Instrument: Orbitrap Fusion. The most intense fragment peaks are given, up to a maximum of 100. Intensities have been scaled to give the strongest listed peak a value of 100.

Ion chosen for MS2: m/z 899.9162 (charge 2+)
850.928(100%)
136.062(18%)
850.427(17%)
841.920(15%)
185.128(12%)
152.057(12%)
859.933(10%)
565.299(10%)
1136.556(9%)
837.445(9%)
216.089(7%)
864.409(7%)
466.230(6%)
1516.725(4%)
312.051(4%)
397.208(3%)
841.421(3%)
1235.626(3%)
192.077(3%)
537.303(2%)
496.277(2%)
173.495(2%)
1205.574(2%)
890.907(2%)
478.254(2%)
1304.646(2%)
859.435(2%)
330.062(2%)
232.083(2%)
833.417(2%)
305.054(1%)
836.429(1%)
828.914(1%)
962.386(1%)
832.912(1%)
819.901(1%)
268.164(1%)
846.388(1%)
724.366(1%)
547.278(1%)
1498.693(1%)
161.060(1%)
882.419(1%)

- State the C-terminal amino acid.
  R, arginine.

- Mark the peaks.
  185.128 = y1, 268.164 = b2, 397.208 = b3, 466.230 = b4-H3PO4, 496.277 = y4, 565.299 = b5-H3PO4, 724.366 = y6, 837.445 = y7, 850.928 = precursor-H3PO4^2+, 864.409 = b8-H3PO4, 890.907 = precursor-H2O^2+, 962.386 = b8, 1136.556 = y10, 1205.574 = b11-H3PO4, 1235.626 = y11, 1304.646 = y12-H3PO4, 1516.725 = b14-H3PO4

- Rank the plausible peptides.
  {"R[Label:13C(6)15N(4)]TES[Phospho]VPSDINNPVDR[Label:13C(6)15N(4)]": "99%"}

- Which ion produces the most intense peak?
  For m/z 850.928, the assignment is precursor-H3PO4^2+: the whole peptide after loss of phosphoric acid.

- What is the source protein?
  Kinase suppressor of Ras 1 (KSR1, Q8IVT5), residues 403 to 417.

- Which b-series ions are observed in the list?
  b2, b3 and b8.